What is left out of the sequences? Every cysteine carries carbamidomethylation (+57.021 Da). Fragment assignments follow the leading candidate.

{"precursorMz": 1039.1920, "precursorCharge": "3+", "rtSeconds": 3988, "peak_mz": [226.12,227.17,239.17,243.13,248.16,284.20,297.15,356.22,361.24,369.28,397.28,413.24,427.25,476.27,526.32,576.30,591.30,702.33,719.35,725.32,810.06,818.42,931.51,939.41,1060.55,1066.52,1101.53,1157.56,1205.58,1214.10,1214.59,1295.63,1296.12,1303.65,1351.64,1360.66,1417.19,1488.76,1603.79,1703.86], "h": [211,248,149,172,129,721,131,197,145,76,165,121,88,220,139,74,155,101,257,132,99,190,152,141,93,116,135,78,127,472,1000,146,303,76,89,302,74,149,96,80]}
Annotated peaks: PQ internal 226.12, LL internal 227.17, LE internal 243.13, y2 248.16, b3 284.20, PQA internal 297.15, LLE internal 356.22, y3 361.24, a4 369.28, b4 397.28, y4 476.27, b5 526.32, y5 591.30, y6-NH3 702.33, y6 719.35, y7 818.42, y8 931.51, y9 1060.55, y20 2+ 1101.53, y22-NH3 2+ 1205.58, y22 2+ 1214.10, y22 2+ iso1 1214.59, y23 2+ 1295.63, y23 2+ iso1 1296.12, y11 1303.65, y24-NH3 2+ 1351.64, y12 1360.66, y13 1488.76, y14 1603.79
Peptide matches:
1. AVLLEYPQAGQQDVDKGGWELVQDDLTK | 0.99
Modifications: none; Formula: C138H215N35O47; Calculated mass: 3114.5510 Da; Error: +1.0 ppm; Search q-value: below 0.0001; Protein match: DUF1499 domain-containing protein (PTTT1_LOCUS21154, A0A8J9TL52); Organism: Phaeodactylum tricornutum; Observed mass: 3114.554 Da; Order not fixed by the main ion series: A1-L3, P7-Q8, A9-V14, G18-W19, T27-K28

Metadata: Sampled organism(s): Phaeodactylum tricornutum. Cells grown in Mf medium, then 3 days iron-deficient ± 1 µM Ga(III)-DFCH; sonication with digitonin, acetone precipitation, trypsin digestion, ZipTip desalting; nanoLC C18 50 cm, 2 h gradient, Q Exactive Plus, HCD Top20 DDA. Conditions of this sample: material: cells. The protease used was trypsin. The mass spectrometer used for acquisition was Q Exactive Plus.